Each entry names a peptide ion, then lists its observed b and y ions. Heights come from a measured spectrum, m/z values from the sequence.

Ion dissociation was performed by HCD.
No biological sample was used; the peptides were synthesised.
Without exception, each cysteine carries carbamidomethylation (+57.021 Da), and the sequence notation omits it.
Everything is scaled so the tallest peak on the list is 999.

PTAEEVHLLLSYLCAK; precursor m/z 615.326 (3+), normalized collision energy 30
```
  peak 147.113 / 156 y1
  peak 199.108 / 223 b2
  peak 218.150 / 125 y2
  peak 270.145 / 38 b3
  peak 378.181 / 258 y3
  peak 382.682 / 999 b7^2+
  peak 439.224 / 472 b8^2+
  peak 491.265 / 205 y4
  peak 495.766 / 206 b9^2+
  peak 528.230 / 151 b5
  peak 552.308 / 35 b10^2+
  peak 609.339 / 211 y10^2+
  peak 627.298 / 181 b6
  peak 654.328 / 162 y5
  peak 658.873 / 91 y11^2+
  peak 723.395 / 40 y12^2+
  peak 741.360 / 436 y6
  peak 764.357 / 154 b7
  peak 787.916 / 39 y13^2+
  peak 823.435 / 359 y14^2+
  peak 854.444 / 493 y7
  peak 873.958 / 484 y15^2+
  peak 967.528 / 504 y8
  peak 1080.612 / 286 y9
  peak 1217.671 / 105 y10
```

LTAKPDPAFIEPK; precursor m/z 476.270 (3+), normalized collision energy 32
```
  peak 147.113 / 516 y1
  peak 187.108 / 109 y3^2+
  peak 215.139 / 314 b2
  peak 244.166 / 999 y2
  peak 313.679 / 58 b6^2+
  peak 317.184 / 63 y5^2+
  peak 362.205 / 112 b7^2+
  peak 373.208 / 157 y3
  peak 401.229 / 157 y7^2+
  peak 486.292 / 201 y4
  peak 507.269 / 157 y9^2+
  peak 571.316 / 199 y10^2+
  peak 626.351 / 388 b6
  peak 633.361 / 496 y5
  peak 657.359 / 200 y12^2+
  peak 704.398 / 102 y6
  peak 723.404 / 164 b7
  peak 794.441 / 130 b8
  peak 801.451 / 259 y7
  peak 1013.530 / 395 y9
```

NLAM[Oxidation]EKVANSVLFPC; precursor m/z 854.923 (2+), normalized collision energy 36
```
  peak 179.048 / 388 y1
  peak 228.134 / 66 b2
  peak 276.101 / 999 y2
  peak 299.171 / 48 b3
  peak 423.170 / 71 y3
  peak 446.207 / 29 b4
  peak 494.250 / 12 b9^2+
  peak 537.766 / 13 b10^2+
  peak 575.249 / 27 b5
  peak 703.344 / 21 b6
  peak 802.413 / 43 b7
  peak 873.450 / 21 b8
  peak 987.493 / 13 b9
  peak 1074.525 / 15 b10
  peak 1173.593 / 8 b11
```

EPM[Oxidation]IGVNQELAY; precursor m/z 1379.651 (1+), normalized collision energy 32
```
  peak 227.103 / 265 b2
  peak 253.118 / 250 y2
  peak 374.138 / 939 b3
  peak 487.222 / 431 b4
  peak 544.244 / 811 b5
  peak 623.304 / 401 y5
  peak 643.312 / 999 b6
  peak 757.355 / 393 b7
  peak 885.413 / 422 b8
  peak 1014.456 / 349 b9
  peak 1127.540 / 151 b10
```

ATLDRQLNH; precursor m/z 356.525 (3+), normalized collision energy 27
```
  peak 156.077 / 999 y1
  peak 173.092 / 134 b2
  peak 270.120 / 75 y2
  peak 334.185 / 100 y5^2+
  peak 391.699 / 340 y6^2+
  peak 448.241 / 706 y7^2+
  peak 498.765 / 326 y8^2+
  peak 667.363 / 28 y5
  peak 782.390 / 122 y6
```

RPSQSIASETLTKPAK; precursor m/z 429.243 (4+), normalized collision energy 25
```
  peak 147.113 / 53 y1
  peak 218.150 / 34 y2
  peak 235.130 / 17 b4^2+
  peak 254.161 / 169 b2
  peak 278.646 / 42 b5^2+
  peak 315.203 / 99 y3
  peak 325.522 / 13 y9^3+
  peak 335.188 / 18 b6^2+
  peak 341.193 / 28 b3
  peak 349.201 / 39 y10^3+
  peak 370.706 / 16 b7^2+
  peak 379.742 / 42 y7^2+
  peak 415.906 / 7 y12^3+
  peak 443.298 / 34 y4
  peak 444.263 / 69 y8^2+
  peak 469.252 / 131 b4
  peak 487.779 / 312 y9^2+
  peak 523.298 / 999 y10^2+
  peak 544.345 / 125 y5
  peak 556.284 / 469 b5
  peak 579.840 / 89 y11^2+
  peak 623.356 / 122 y12^2+
  peak 657.429 / 87 y6
  peak 669.368 / 69 b6
  peak 740.405 / 6 b7
  peak 758.477 / 130 y7
  peak 887.520 / 51 y8
  peak 974.552 / 28 y9
  peak 1045.589 / 24 y10
```

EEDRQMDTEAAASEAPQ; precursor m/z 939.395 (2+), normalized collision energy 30
```
  peak 147.076 / 98 y1
  peak 244.129 / 999 y2
  peak 315.166 / 104 y3
  peak 444.209 / 58 y4
  peak 530.221 / 10 b4
  peak 531.241 / 9 y5
  peak 567.722 / 26 b9^2+
  peak 603.241 / 55 b10^2+
  peak 638.759 / 48 b11^2+
  peak 674.278 / 25 b12^2+
  peak 717.794 / 11 b13^2+
  peak 789.320 / 12 b6
  peak 904.346 / 61 b7
  peak 1005.394 / 9 b8
  peak 1134.437 / 28 b9
  peak 1205.474 / 38 b10
  peak 1276.511 / 35 b11
  peak 1347.548 / 55 b12
  peak 1348.568 / 39 y13
  peak 1563.623 / 76 b14
  peak 1634.660 / 112 b15
```

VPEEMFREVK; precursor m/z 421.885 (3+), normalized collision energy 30
```
  peak 147.113 / 281 y1
  peak 197.128 / 50 b2
  peak 246.181 / 247 y2
  peak 339.700 / 15 y5^2+
  peak 375.224 / 8 y3
  peak 405.221 / 76 y6^2+
  peak 469.742 / 178 y7^2+
  peak 509.737 / 104 b8^2+
  peak 531.325 / 54 y4
  peak 534.263 / 423 y8^2+
  peak 582.790 / 999 y9^2+
  peak 678.393 / 156 y5
  peak 809.434 / 202 y6
  peak 938.476 / 392 y7
  peak 1018.466 / 72 b8
  peak 1067.519 / 269 y8
```

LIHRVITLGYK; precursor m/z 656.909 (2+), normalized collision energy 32
```
  peak 147.113 / 999 y1
  peak 227.175 / 229 b2
  peak 310.176 / 415 y2
  peak 364.234 / 83 b3
  peak 367.198 / 399 y3
  peak 417.271 / 113 b7^2+
  peak 480.282 / 125 y4
  peak 502.324 / 259 b9^2+
  peak 520.335 / 84 b4
  peak 543.825 / 220 y9^2+
  peak 581.329 / 204 y5
  peak 619.404 / 104 b5
  peak 694.413 / 86 y6
  peak 732.488 / 204 b6
  peak 833.536 / 88 b7
  peak 946.620 / 215 b8
  peak 1003.641 / 598 b9
  peak 1166.704 / 306 b10
```

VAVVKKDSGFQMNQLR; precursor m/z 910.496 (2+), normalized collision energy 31
```
  peak 171.113 / 317 b2
  peak 175.119 / 145 y1
  peak 270.181 / 999 b3
  peak 288.203 / 38 y2
  peak 369.250 / 229 b4
  peak 416.262 / 41 y3
  peak 497.345 / 37 b5
  peak 530.305 / 73 y4
  peak 625.440 / 99 b6
  peak 661.345 / 79 y5
  peak 662.327 / 183 y11^2+
  peak 702.869 / 9 b13^2+
  peak 726.375 / 552 y12^2+
  peak 740.466 / 134 b7
  peak 766.898 / 24 b14^2+
  peak 775.909 / 379 y13^2+
  peak 789.404 / 93 y6
  peak 825.443 / 167 y14^2+
  peak 827.499 / 36 b8
  peak 860.962 / 113 y15^2+
  peak 884.520 / 21 b9
  peak 936.472 / 66 y7
  peak 993.493 / 177 y8
  peak 1031.588 / 20 b10
  peak 1080.526 / 423 y9
  peak 1159.647 / 22 b11
  peak 1195.552 / 769 y10
  peak 1290.688 / 22 b12
  peak 1323.647 / 746 y11
  peak 1404.730 / 16 b13
  peak 1451.742 / 331 y12
  peak 1550.811 / 74 y13
  peak 1645.873 / 16 b15
  peak 1649.879 / 10 y14
```